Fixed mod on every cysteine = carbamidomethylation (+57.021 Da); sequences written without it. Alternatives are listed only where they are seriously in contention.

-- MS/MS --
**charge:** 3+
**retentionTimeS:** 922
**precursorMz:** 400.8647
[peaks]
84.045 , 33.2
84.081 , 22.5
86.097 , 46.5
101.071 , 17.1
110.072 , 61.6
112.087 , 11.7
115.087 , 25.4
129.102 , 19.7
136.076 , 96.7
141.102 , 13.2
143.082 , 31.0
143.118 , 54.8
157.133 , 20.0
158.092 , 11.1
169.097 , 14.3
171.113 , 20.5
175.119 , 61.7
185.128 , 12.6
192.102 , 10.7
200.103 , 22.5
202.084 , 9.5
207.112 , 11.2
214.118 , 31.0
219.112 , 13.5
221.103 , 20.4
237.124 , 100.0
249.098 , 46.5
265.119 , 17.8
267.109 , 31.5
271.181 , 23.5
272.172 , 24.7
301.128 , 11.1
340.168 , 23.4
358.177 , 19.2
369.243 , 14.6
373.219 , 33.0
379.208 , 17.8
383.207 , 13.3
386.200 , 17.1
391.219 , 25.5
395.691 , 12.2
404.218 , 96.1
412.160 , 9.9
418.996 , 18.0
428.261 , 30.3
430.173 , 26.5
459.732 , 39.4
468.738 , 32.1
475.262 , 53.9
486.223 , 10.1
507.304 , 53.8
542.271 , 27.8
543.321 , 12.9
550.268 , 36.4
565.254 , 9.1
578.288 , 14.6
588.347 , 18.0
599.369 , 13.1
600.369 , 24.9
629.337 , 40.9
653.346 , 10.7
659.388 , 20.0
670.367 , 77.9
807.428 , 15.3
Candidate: TYEHYGFRK
How sure: 99%
Not ruled out: none found
Modifications: none
Elemental formula: C56H77N15O15
Calculated monoisotopic mass: 1199.5724 Da
Error: -0.1 ppm
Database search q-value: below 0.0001
Precursor neutral mass: 1199.572 Da
Ions assigned:
507.304	y4
670.367	y5
807.428	y6
404.218	y6++
468.738	y7++
550.268	y8++
265.119	b2
129.102	y1-H2O
653.346	y5-NH3
459.732	y7-H2O++
237.124	a2
412.160	internal-YEH-H2O
430.173	internal-YEH
84.045	immonium E-H2O
84.081	immonium K-NH3
110.072	immonium H
112.087	immonium R-NH3
136.076	immonium Y
Another precursor seems to contribute: AAALAAASR (2+), giving b2 143.082, y1 175.119, b3 214.118, y5 475.262, y6 588.347, y7 659.388

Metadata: Source species: Frankia alni ACN14a. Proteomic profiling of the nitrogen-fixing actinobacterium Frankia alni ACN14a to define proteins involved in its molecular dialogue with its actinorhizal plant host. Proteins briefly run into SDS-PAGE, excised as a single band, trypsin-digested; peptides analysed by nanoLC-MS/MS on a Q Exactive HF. Recorded for this sample: strain: ACN14a. Enzymatic digestion was performed using trypsin.